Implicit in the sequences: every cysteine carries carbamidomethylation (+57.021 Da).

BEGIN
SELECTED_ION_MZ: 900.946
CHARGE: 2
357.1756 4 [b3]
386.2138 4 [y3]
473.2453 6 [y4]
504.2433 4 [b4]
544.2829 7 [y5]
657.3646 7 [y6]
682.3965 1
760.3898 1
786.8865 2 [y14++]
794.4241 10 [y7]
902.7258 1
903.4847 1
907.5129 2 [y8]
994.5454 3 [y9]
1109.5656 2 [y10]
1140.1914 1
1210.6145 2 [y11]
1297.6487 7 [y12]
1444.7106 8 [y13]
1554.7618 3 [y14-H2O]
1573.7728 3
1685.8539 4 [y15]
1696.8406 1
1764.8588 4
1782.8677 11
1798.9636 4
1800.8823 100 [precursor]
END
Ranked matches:
- DLQFSTDSIHLASPNR (99%)
Elemental formula: C77H121N23O27
Calculated monoisotopic mass: 1799.8802 Da
Share of listed intensity explained: 85%
Backbone bonds with an ion: 13 of 15
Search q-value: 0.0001
Source protein: Condensin complex subunit 2 (Ncaph, Q8C156)
Residues: 71-86
Organism: Mus musculus

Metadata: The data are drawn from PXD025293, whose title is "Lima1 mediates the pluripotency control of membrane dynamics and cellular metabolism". In terms of species, the sample is from Mus musculus. Recorded for this sample: treatment: proximity-dependent biotinylation of Lima1 interactors; extract: anti-biotin antibody enrichment of biotinylated peptides. Protease used: trypsin. These spectra were measured on timsTOF Pro. Note that fragments of known charge are reported as if singly charged.